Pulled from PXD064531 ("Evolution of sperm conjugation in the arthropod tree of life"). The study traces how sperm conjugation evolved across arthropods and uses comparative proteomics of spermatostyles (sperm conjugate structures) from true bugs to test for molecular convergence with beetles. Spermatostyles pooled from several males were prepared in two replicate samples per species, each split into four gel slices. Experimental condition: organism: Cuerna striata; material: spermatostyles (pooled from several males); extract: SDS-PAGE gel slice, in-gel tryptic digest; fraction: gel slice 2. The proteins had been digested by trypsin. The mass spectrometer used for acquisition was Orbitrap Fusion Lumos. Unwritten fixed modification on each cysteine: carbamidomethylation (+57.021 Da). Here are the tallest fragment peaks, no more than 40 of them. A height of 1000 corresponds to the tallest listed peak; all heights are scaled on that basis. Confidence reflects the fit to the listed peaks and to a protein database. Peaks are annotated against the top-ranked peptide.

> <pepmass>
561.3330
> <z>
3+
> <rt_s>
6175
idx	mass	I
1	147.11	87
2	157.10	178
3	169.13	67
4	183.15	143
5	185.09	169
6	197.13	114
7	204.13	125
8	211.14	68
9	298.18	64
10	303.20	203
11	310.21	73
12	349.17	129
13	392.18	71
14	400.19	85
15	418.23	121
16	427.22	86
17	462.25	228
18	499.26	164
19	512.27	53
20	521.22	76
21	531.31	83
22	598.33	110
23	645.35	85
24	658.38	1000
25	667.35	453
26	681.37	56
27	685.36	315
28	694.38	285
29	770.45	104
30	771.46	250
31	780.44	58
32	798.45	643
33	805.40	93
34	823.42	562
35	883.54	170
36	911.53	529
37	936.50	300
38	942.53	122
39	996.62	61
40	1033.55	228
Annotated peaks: y1 (147.11), y3 (349.17), y4 (462.25), y6 (658.38), y7 (771.46), b3 (400.19), b4 (499.26), b5 (598.33), b6 (685.36), b7 (798.45), b8 (911.53), b6-18 (667.35), b7-18 (780.44), a7 (770.45), a8 (883.54), internal PV-28 (169.13), internal LP-28 (183.15), internal PV (197.13), internal LP (211.14), internal LPV (310.21), internal PVLSD (512.27)
Sequence: RQDVVSLLLPVLSDK (confidence 0.99)
Elemental formula: C75H132N20O23; Error: -0.1 ppm; Bonds covered: 10 of 14; Precursor neutral mass: 1680.977 Da; Order not shown by the fragments: R1-D3, P10-V11, S13-D14